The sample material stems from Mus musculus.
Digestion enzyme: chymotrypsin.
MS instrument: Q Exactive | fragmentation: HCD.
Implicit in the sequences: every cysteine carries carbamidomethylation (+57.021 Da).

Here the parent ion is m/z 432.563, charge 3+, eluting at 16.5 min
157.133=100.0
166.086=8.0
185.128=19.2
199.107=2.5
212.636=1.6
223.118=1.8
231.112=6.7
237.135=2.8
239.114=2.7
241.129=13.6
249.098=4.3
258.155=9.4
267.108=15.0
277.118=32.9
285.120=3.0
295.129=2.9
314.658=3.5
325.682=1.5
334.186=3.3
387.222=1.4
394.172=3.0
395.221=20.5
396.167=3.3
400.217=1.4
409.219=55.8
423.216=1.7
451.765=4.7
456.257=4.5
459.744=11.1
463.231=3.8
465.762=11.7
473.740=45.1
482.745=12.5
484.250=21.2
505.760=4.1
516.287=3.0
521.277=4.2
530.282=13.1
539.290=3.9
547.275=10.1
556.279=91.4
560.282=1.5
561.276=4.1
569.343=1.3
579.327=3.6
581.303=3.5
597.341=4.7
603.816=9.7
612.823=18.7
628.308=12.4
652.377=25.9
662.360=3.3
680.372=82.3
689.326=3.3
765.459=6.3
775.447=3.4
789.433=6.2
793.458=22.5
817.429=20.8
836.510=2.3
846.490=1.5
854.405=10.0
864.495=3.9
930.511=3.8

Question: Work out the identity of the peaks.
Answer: 157.133 [a2+] | 166.086 [y1+] | 185.128 [b2+] | 212.636 [b4-H2O++] | 237.135 [int VH] | 239.114 [int HE-CO] | 249.098 [int HE-H2O] | 258.155 [int TR] | 267.108 [int HE] | 277.118 [y2-H2O+] | 295.129 [y2+] | 314.658 [y5++] | 325.682 [b6-H2O++] | 334.186 [int PVH] | 463.231 [int EPVH] | 484.250 [int TRPE] | 505.760 [y8++] | 547.275 [y9-H2O++] | 556.279 [y9++] | 560.282 [int PEPVH] | 603.816 [y10-H2O++] | 612.823 [y10++] | 628.308 [y5+] | 689.326 [int PEPVHE] | 846.490 [b8-H2O+] | 854.405 [y7+] | 864.495 [b8+]

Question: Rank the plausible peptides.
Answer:
1) ALTRPEPVHEF (prob. 0.99)

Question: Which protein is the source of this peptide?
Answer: ADAMTS-like protein 2 (Adamtsl2, Q7TSK7), residues 612 to 622.